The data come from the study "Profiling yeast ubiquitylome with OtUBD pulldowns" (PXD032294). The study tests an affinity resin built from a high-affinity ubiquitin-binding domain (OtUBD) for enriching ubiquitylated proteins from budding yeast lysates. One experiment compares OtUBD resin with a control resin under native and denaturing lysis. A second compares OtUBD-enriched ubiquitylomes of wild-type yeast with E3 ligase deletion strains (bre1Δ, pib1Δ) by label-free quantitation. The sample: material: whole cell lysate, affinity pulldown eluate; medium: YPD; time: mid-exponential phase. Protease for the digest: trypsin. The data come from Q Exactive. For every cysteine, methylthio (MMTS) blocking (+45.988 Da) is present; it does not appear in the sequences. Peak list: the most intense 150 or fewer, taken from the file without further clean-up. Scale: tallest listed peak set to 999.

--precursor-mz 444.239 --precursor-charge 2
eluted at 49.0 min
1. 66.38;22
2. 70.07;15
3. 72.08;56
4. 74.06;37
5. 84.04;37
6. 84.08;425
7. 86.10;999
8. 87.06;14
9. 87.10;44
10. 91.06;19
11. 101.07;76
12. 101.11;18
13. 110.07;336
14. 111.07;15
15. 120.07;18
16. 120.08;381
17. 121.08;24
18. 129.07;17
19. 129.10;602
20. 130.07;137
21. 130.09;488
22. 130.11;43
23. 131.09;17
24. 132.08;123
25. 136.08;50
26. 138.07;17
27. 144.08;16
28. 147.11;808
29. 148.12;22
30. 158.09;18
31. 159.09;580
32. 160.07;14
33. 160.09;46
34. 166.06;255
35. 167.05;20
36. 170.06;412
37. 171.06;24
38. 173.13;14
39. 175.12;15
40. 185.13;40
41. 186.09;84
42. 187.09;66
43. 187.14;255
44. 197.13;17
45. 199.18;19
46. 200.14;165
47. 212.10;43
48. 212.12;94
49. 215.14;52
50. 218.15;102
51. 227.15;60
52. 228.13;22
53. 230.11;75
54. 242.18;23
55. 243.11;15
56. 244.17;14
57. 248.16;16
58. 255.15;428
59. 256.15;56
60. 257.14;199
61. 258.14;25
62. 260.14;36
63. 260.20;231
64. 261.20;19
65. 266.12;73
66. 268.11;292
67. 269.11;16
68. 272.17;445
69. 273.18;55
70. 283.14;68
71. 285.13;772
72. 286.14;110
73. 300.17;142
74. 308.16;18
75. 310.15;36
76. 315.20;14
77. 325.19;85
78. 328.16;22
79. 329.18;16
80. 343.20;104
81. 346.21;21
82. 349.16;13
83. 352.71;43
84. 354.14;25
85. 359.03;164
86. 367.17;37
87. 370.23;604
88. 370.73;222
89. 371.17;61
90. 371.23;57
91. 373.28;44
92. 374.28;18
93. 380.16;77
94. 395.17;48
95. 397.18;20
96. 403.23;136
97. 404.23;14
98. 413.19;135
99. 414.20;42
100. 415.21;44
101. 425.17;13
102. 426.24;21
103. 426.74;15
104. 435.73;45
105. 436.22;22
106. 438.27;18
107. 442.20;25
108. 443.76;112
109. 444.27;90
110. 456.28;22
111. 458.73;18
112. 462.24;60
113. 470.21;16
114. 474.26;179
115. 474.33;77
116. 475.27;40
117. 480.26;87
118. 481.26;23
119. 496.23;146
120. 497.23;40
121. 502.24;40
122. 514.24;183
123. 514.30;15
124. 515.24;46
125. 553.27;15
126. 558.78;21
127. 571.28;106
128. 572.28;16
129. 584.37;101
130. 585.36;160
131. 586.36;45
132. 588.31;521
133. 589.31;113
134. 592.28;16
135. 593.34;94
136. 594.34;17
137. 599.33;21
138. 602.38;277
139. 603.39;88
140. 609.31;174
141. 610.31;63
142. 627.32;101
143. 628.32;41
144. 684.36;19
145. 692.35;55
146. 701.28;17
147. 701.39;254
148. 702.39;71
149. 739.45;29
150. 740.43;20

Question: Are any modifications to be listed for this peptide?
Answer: No modification to report.

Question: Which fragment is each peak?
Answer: 147.11 y1, 218.15 y2, 346.21 y3, 403.23 y4, 474.26 y5, 588.31 y6, 701.39 y7, 300.17 b2, 129.10 y1-H2O, 130.09 y1-NH3, 329.18 y3-NH3, 571.28 y6-NH3, 684.36 y7-NH3, 397.18 b3-NH3, 272.17 a2, 435.73 precursor-NH3++, 243.11 int(NAG), 328.16 int(AGQA), 371.17 int(NAGQ), 84.04 imm. Q-NH3, 84.08 imm. K-NH3, 86.10 imm. L/I, 87.06 imm. N, 101.07 imm. Q, 101.11 imm. K, 159.09 imm. W, 87.10 imm. L/I iso1, 130.11 y1-H2O iso1, 131.09 y1-NH3 iso1, 148.12 y1 iso1, 160.09 imm. W iso1, 273.18 a2 iso1, 475.27 y5 iso1, 589.31 y6 iso1, 702.39 y7 iso1

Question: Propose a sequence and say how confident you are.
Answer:
#1 WLNAGQAK | 99%
Probable co-eluting peptide: FHQTIIK [z=2] - 260.20 y2, 285.13 b2, 373.28 y3, 413.19 b3, 474.33 y4, 514.24 b4, 602.38 y5, 627.32 b5